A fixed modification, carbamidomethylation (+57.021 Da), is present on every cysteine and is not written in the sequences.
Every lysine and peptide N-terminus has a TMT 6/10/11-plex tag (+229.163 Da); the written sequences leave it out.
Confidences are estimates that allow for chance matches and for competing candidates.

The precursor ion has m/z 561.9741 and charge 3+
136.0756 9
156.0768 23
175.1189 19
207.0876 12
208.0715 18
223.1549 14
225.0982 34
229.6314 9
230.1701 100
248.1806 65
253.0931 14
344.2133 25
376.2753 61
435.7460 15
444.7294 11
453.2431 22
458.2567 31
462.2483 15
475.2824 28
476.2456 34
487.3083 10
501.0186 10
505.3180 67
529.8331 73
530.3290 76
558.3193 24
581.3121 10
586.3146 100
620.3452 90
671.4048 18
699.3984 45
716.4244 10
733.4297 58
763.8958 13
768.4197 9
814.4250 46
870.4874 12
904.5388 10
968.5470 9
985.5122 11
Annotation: 225.0982 (internal DH-CO); 230.1701 (whole tag); 253.0931 (internal DH); 344.2133 (b1); 376.2753 (y1); 435.7460 (y5^2); 458.2567 (b2); 476.2456 (b6^2); 487.3083 (y2-H2O); 505.3180 (y2); 558.3193 (a3); 586.3146 (b3); 620.3452 (y3); 671.4048 (a4); 699.3984 (b4); 733.4297 (y4); 814.4250 (b5); 870.4874 (y5); 985.5122 (y6)
Best hit: NNQIDHIDEK, very high, 99%
Modifications: only the fixed ones
Chemical formula: C66[13C]8H120N18[15N]2O24
Explained intensity: 63%
Cleavages seen: 9 of 9
Order not shown by the fragments: none

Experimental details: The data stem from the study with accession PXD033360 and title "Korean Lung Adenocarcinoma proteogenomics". The sample is from Homo sapiens. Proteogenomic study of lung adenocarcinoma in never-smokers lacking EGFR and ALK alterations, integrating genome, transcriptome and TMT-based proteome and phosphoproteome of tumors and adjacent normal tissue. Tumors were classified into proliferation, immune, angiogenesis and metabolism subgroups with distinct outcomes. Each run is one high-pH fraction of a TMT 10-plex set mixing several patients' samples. Recorded for this sample: material: lung tissue; clinical group: never-smoker lung adenocarcinoma without EGFR or ALK alteration; extract: tryptic peptides, high-pH reversed-phase fraction, global proteome; fraction: 7. The proteins underwent trypsin digestion. The mass spectrometer used was Q Exactive, with HCD as the fragmentation method.